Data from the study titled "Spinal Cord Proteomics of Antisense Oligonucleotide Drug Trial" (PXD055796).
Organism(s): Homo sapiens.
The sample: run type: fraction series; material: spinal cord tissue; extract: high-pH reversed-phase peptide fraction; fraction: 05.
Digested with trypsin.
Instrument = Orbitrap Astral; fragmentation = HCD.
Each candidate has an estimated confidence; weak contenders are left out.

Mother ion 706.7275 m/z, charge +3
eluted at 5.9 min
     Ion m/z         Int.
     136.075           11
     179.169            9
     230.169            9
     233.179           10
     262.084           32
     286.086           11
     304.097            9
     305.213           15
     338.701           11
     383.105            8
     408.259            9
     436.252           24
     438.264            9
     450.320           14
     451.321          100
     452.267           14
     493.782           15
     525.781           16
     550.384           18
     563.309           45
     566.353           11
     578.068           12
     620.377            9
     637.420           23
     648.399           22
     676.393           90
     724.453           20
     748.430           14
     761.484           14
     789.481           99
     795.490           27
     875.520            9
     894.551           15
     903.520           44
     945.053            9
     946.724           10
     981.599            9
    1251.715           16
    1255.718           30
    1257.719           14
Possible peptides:
#1 [TMTpro]-SGNIINM[Oxidation]SSVASSVK[TMTpro] (secure)
PTMs: a TMTpro tag on the N-terminus, oxidation on M7 and a TMTpro tag on K15; Error: -1.9 ppm; Matched intensity: 65%; Bond coverage: 11 of 14; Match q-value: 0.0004; From protein: Dehydrogenase/reductase SDR family member 6 (BDH2, Q9BUT1)
Matched peaks: 262.08: int NM[Oxidation], 305.21: tag ion, 451.32: y1+, 550.38: y2+, 563.31: b3+, 637.42: y3+, 648.40: a4+, 676.39: b4+, 724.45: y4+, 761.48: a5+, 789.48: b5+, 795.49: y5+, 894.55: y6+, 903.52: b6+, 981.60: y7+